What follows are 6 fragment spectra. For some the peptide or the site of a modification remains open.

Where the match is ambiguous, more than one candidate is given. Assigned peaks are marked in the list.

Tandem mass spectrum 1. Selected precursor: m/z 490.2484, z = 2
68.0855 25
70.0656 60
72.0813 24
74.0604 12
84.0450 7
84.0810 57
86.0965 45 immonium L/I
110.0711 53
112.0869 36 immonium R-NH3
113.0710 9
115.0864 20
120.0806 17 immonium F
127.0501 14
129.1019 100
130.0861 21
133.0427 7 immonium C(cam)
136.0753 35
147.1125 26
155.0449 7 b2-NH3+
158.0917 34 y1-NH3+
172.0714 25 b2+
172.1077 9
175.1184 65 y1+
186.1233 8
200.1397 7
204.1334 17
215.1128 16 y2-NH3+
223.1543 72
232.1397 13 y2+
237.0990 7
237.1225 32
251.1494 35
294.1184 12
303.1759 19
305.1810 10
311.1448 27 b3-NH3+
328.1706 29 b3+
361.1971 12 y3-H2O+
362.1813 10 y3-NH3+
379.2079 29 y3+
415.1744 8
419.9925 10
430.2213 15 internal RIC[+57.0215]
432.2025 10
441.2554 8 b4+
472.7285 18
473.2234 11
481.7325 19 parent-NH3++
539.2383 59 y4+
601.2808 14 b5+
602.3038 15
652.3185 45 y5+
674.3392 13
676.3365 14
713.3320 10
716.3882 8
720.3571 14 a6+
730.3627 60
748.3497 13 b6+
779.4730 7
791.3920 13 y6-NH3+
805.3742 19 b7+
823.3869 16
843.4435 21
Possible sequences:
1) GNRIC[+57.0215]FGR (99%)
Modifications: carbamidomethylation on C5 | Intensity explained: 39% | Backbone bonds with an ion: 6 of 7 | Order taken from the database: G1-N2

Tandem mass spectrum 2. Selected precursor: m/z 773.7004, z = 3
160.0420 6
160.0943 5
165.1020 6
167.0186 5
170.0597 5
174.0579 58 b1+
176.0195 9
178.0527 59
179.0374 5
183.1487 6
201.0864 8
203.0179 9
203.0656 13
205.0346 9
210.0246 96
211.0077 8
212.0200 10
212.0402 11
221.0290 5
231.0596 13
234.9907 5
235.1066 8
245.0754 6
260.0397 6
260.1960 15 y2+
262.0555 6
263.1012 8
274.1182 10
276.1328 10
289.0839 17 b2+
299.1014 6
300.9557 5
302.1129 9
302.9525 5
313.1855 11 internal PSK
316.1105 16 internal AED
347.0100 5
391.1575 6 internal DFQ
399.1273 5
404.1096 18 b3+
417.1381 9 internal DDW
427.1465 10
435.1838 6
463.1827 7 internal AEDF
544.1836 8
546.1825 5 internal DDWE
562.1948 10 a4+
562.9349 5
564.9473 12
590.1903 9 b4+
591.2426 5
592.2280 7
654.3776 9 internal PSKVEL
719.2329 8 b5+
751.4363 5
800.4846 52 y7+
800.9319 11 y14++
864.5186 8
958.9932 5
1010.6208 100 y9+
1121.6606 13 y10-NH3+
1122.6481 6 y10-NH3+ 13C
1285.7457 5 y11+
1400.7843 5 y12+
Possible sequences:
1) [+42.0106]-MDDWEAEDFQPLPSKVELK (99%)
Modifications: acetylation on the N-terminus | Intensity explained: 46% | Backbone bonds with an ion: 10 of 18 | Order taken from the database: A6-E7, F9-Q10, P11-L12, P13-E17, L18-K19

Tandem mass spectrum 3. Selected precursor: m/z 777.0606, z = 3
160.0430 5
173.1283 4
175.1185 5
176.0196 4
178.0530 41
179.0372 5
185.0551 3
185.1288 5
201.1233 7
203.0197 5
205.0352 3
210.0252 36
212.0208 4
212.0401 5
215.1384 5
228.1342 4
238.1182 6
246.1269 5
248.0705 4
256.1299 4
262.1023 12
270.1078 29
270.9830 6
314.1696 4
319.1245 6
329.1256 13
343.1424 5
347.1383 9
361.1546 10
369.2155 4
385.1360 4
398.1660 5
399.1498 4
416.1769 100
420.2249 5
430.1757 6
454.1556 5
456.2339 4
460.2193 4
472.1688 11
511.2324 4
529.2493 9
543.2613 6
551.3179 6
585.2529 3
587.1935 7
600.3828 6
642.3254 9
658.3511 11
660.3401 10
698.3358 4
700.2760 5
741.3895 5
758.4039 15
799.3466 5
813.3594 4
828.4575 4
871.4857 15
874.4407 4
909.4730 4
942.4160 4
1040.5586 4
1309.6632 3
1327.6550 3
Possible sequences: no confident match

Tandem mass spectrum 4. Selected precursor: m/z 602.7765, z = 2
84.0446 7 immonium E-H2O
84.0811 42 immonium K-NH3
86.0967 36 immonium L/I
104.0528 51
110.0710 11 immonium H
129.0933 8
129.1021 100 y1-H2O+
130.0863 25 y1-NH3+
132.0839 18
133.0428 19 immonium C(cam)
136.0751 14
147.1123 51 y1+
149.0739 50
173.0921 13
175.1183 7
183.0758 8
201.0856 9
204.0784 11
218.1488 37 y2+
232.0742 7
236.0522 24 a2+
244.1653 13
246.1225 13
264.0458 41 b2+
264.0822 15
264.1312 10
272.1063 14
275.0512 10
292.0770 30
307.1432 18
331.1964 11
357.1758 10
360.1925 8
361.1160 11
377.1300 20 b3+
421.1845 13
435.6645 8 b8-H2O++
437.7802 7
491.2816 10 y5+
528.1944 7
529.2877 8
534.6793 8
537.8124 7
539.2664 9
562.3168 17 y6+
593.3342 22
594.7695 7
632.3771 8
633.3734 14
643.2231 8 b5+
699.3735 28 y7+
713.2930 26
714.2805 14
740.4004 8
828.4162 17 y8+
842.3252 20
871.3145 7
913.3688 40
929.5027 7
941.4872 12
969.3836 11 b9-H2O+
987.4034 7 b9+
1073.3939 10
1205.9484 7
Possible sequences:
1) CC[+57.0215]LEHASSVAK (99%)
Modifications: carbamidomethylation on C2 | Intensity explained: 45% | Backbone bonds with an ion: 7 of 10 | Order taken from the database: C1-C2, S7-V9

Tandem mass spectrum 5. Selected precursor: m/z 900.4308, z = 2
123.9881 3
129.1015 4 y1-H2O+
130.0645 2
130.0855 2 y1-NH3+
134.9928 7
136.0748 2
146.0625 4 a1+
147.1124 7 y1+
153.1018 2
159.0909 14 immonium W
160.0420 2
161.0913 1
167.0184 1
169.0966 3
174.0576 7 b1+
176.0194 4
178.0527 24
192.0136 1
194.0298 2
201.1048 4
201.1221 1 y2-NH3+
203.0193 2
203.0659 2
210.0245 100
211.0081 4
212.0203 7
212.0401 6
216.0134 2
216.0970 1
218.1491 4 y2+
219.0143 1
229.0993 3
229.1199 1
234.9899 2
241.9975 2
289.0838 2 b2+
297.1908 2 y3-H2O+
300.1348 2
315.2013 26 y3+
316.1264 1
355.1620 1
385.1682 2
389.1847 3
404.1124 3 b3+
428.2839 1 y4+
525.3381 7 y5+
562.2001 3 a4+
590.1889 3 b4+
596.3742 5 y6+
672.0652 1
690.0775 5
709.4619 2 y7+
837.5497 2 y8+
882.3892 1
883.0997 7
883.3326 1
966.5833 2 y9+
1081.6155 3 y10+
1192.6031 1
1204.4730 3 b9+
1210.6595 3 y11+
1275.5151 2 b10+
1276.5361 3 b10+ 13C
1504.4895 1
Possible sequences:
1) [+42.0106]-MDDWEDEKIAPLPAK (99%)
Modifications: acetylation on the N-terminus | Intensity explained: 34% | Backbone bonds with an ion: 14 of 14 | Order taken from the database: none

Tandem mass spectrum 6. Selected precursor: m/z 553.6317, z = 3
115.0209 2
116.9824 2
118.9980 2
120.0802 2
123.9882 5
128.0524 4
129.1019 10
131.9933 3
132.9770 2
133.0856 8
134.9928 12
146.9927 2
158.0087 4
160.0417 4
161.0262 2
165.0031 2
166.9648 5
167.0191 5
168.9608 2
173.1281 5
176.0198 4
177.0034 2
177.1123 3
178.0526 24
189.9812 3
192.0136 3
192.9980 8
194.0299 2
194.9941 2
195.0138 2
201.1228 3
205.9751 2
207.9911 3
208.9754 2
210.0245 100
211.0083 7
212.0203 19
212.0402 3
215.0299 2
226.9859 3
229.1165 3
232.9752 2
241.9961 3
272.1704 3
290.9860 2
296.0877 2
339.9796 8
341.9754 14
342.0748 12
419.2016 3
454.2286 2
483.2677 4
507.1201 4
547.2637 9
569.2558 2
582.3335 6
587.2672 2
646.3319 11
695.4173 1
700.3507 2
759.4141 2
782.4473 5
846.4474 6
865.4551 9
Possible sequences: no reliable match

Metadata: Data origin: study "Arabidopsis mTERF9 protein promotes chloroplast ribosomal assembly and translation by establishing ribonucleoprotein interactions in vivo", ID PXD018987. The biological source of the sample is Arabidopsis thaliana. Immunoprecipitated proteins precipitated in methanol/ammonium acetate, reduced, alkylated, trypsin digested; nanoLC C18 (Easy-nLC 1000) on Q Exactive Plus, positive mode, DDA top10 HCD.